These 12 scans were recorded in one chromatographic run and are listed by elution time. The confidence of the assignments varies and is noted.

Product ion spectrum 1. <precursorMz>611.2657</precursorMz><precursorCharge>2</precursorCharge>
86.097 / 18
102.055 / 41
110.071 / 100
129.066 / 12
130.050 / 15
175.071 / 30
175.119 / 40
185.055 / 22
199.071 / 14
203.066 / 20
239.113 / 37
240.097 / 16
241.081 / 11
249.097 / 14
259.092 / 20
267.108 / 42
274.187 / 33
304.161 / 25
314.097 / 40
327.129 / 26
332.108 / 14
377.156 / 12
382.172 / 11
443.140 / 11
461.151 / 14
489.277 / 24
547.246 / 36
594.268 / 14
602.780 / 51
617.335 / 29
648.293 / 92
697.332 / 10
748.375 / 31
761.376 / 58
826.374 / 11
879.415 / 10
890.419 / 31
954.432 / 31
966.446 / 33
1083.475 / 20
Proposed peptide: DSEELTNEER - 99%
Calculated mass: 1220.5157 Da
Error: +0.9 ppm
From protein: Tyrosine 3-monooxygenase/tryptophan 5-monooxygenase activation protein, beta polypeptide like (LOC115567184, A0A671V5M6)
Position in protein: 35-44
Measured neutral mass: 1220.517 Da
Peak annotations:
86.097  imm(L/I)
102.055  imm(E)
175.071  a2
175.119  y1
185.055  b2-H2O
203.066  b2
241.081  internal-EE-H2O
259.092  internal-EE
304.161  y2
314.097  b3-H2O
332.108  b3
443.140  b4-H2O
461.151  b4
547.246  y4
648.293  y5
761.376  y6
890.419  y7

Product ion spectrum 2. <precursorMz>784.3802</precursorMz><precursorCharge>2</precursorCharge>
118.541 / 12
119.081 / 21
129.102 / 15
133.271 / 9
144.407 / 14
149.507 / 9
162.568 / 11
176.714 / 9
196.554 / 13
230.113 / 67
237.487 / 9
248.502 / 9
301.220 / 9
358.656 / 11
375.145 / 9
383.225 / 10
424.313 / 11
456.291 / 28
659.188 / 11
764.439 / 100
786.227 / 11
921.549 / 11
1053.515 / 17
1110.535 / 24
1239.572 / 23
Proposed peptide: TQVEGC(cam)EPPNPAIR - 90%
Calculated mass: 1566.7460 Da
Error: -0.1 ppm
From protein: Glycogen [starch] synthase (GYS2, A0A671V625)
Position in protein: 77-90
Measured neutral mass: 1566.746 Da
Peak annotations:
230.113  b2
456.291  y4
764.439  y7
1053.515  y9
1110.535  y10
1239.572  y11

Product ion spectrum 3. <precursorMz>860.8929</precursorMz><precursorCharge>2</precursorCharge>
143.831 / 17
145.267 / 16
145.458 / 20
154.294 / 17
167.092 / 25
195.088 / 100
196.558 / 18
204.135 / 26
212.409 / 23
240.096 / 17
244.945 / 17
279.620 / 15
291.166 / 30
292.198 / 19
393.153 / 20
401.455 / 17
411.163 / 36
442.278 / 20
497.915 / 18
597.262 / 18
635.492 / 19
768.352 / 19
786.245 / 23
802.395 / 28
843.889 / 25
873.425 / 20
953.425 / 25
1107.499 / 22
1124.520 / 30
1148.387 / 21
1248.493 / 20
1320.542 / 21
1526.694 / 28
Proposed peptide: GHTDSVQDISFDQSGK - 90%
Calculated mass: 1719.7700 Da
Error: +0.7 ppm
From protein: Lissencephaly-1 homolog (PAFAH1B1, A0A671X8S4)
Position in protein: 148-163
Measured neutral mass: 1719.771 Da
Peak annotations:
167.092  a2
195.088  b2
204.135  y2
291.166  y3
393.153  b4-H2O
411.163  b4
597.262  b6
768.352  y7
953.425  b9
1107.499  y10-NH3
1124.520  y10
1526.694  y14

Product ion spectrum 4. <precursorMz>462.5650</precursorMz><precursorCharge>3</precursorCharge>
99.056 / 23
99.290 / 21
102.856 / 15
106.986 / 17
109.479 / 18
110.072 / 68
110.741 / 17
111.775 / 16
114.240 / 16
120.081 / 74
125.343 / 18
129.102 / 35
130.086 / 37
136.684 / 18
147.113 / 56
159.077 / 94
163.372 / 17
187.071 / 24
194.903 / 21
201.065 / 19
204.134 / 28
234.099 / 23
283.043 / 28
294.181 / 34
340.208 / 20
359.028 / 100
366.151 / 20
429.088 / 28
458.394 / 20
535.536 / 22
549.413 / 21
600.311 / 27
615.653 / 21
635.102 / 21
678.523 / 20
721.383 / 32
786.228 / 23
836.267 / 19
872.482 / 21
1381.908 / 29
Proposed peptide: DANGGHLAEQVFK - 90%
Calculated mass: 1384.6735 Da
Error: -0.3 ppm
From protein: Profilin (LOC115578193, A0A671WUP5)
Position in protein: 159-171
Measured neutral mass: 1384.673 Da
Peak annotations:
110.072  imm(H)
120.081  imm(F)
129.102  y1-H2O
130.086  y1-NH3
147.113  y1
159.077  a2
187.071  b2
294.181  y2
366.151  internal-NGGH
600.311  y11++
721.383  y6

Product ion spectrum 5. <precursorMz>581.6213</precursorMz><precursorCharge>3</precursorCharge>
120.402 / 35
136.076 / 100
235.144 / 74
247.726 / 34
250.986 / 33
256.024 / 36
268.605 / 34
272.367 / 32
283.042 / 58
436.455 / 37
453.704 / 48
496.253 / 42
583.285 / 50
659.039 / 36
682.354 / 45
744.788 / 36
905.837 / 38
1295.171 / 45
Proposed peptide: VYWENGAQIVSPHDK - 60%
Measured neutral mass: 1741.842 Da
Peak annotations:
136.076  imm(Y)
235.144  a2
496.253  y4
583.285  y5
682.354  y6

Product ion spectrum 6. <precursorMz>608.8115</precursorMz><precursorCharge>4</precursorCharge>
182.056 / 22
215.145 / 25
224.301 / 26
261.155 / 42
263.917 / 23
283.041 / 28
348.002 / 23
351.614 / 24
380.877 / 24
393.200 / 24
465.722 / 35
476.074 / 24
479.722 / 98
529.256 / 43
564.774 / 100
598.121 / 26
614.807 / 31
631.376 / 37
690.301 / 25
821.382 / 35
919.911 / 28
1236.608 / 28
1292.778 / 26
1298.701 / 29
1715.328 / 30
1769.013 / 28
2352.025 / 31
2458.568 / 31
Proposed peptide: IRYESGDHVAVFPTNDSALVNK - 90%
Calculated mass: 2431.2132 Da
Error: +1.5 ppm
From protein: NADPH--cytochrome P450 reductase (POR, A0A671WTI9)
Position in protein: 357-378
Measured neutral mass: 2431.217 Da
Peak annotations:
261.155  y2
479.722  b8++
529.256  b9++
564.774  b10++
631.376  y6
821.382  b7

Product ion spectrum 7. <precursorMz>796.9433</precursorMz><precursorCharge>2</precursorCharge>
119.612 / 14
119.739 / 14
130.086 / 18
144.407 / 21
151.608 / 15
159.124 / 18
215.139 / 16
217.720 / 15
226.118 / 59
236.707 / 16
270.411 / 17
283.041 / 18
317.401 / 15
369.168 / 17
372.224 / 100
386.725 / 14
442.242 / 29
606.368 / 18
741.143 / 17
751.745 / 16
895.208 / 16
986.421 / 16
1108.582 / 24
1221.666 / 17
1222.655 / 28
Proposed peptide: DRFVFLTQTLPQK - 60%
Measured neutral mass: 1591.872 Da
Peak annotations:
130.086  y1-NH3
372.224  y3
1108.582  b9
1221.666  b10

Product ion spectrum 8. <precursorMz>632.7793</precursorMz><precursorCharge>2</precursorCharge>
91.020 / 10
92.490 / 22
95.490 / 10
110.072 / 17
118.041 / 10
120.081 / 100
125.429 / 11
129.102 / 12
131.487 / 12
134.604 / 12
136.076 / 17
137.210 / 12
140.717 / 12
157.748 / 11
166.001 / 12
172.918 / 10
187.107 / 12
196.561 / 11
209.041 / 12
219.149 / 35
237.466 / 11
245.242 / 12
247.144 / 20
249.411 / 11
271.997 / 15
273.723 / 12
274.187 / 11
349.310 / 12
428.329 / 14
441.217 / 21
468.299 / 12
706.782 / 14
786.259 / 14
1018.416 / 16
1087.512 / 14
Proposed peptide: VFADFEDYMK - 60%
Measured neutral mass: 1263.544 Da
Peak annotations:
120.081  imm(F)
129.102  y1-H2O
136.076  imm(Y)
219.149  a2
247.144  b2
441.217  y3
1018.416  y8

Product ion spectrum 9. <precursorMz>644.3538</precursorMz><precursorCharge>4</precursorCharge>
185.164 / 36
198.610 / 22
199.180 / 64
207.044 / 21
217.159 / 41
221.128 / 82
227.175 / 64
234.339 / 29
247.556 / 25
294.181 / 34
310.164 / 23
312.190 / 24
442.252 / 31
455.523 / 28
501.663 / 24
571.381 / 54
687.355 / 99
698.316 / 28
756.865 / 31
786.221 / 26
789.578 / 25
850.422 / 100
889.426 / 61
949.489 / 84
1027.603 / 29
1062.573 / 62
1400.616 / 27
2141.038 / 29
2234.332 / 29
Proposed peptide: TFEQLHATIGHQALDDILPTLLK - 60%
Measured neutral mass: 2573.386 Da
Peak annotations:
221.128  a2
571.381  y5
889.426  b16++
1027.603  y9
Likely also present: LLIVYPWTQR, 2+, precursor 644.87. Ions: b2 227.175, y5 687.355, y6 850.422, y7 949.489, y8 1062.573

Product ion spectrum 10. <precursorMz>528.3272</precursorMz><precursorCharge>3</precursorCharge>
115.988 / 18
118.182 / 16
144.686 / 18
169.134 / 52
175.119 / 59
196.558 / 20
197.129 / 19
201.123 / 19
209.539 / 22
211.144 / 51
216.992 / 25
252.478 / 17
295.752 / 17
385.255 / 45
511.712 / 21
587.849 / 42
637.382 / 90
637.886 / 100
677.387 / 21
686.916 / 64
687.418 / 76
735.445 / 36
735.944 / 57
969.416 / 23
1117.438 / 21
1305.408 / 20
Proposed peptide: none found
Measured neutral mass: 1581.960 Da

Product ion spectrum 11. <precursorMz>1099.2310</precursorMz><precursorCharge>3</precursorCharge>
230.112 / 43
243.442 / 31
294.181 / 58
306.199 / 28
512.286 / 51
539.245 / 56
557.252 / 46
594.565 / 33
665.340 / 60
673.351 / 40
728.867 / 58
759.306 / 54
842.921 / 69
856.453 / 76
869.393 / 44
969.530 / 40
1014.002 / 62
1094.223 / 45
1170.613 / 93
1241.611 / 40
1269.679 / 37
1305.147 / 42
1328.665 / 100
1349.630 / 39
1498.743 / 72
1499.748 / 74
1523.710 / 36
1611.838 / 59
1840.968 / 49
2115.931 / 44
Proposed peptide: SLSTEGLKPMFHQLDINDVNSITTAAAFFK - 90%
Calculated mass: 3294.6595 Da
Error: +3.5 ppm
Measured neutral mass: 3294.671 Da
Peak annotations:
294.181  y2
512.286  y4
557.252  b6-H2O
728.867  b13++
842.921  b15++
856.453  y8
969.530  y9
1014.002  b18++
1170.613  y11
1269.679  y12
1328.665  b12
1498.743  y14
1499.748  y14 M+1
1611.838  y15

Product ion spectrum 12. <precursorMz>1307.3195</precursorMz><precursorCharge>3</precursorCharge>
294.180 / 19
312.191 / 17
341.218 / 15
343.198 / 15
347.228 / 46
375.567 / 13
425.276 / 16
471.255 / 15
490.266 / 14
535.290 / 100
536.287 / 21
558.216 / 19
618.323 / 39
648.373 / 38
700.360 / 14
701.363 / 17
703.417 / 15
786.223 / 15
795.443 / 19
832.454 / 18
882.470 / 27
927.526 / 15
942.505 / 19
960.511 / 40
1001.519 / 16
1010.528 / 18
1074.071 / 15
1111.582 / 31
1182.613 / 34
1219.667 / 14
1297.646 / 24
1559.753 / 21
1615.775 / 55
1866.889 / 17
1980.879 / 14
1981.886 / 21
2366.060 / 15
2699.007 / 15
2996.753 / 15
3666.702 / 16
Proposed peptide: FIQTGAITGAPITILGQEQDSYGGGFDATQSFIGMISK - 90%
Calculated mass: 3918.9350 Da
Error: +0.4 ppm
From protein: Pentraxin family member (LOC115566838, A0A671WZA6)
Position in protein: 136-173
Measured neutral mass: 3918.937 Da
Peak annotations:
294.180  internal-PIT-H2O
312.191  internal-PIT
343.198  internal-IQT
347.228  y3
425.276  internal-PITI
490.266  b4
535.290  y5
618.323  b6
648.373  y6
795.443  y7
832.454  b8
882.470  y8
942.505  b10-H2O
960.511  b10
1010.528  y9
1111.582  y10
1182.613  y11
1297.646  y12
1615.775  y16
1980.879  y19
1981.886  y19 M+1
2366.060  y22

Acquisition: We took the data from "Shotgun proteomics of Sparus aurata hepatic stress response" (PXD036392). Taxonomy: Sparus aurata. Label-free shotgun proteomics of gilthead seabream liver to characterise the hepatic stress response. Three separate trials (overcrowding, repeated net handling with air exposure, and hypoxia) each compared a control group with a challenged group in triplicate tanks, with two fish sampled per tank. Conditions of this sample: material: liver; trial: overcrowding; time: 54 days. Proteolytic enzyme: trypsin. Instrument used: Q Exactive.